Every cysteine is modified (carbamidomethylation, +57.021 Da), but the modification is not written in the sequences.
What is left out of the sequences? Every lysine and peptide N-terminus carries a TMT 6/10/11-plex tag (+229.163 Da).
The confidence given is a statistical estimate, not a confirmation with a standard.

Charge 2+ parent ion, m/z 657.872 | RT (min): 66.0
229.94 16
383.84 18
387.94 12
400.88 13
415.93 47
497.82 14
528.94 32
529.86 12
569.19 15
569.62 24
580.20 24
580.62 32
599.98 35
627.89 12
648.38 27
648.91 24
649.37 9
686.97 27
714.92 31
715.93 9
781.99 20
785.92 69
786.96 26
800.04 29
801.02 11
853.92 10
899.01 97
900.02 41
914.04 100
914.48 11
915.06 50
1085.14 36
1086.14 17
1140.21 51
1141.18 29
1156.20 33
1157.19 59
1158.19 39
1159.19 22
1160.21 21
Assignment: WLASLNPER, near certain, 99%
Chemical formula: C57[13C]4H96N15[15N]O16 | Matched intensity: 63% | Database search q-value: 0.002 | From protein: Collagen alpha-3(IV) chain (COL4A3, Q01955) | Observed mass: 1313.729 Da | Peptide ends: one end was not made by the enzyme
Fragment assignments:
229.94 16 ?
383.84 18 y3-NH3
387.94 12 a1
400.88 13 y3
415.93 47 b1
497.82 14 y4-NH3
528.94 32 b2
529.86 12 b2+i
569.19 15 ?
569.62 24 ?
580.20 24 ?
580.62 32 ?
599.98 35 b3
627.89 12 y5
648.38 27 prec-H2O²⁺
648.91 24 ?
649.37 9 ?
686.97 27 b4
714.92 31 y6
715.93 9 y6+i
781.99 20 b5-H2O
785.92 69 y7
786.96 26 y7+i
800.04 29 b5
801.02 11 b5+i
853.92 10 ?
899.01 97 y8
900.02 41 y8+i
914.04 100 b6
914.48 11 ?
915.06 50 ?
1085.14 36 ?
1086.14 17 ?
1140.21 51 b8
1141.18 29 b8+i
1156.20 33 ?
1157.19 59 ?
1158.19 39 ?
1159.19 22 ?
1160.21 21 ?

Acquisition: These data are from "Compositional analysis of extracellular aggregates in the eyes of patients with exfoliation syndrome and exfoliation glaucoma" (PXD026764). The specimen is from Homo sapiens. Experimental condition: material: lens capsule; fraction: 29% acetonitrile elution step. Proteins were subjected to digestion with trypsin. Fragmentation was carried out by CID, with Orbitrap Fusion as the instrument. Fragments were measured at unit resolution, so match them within 0.5 m/z.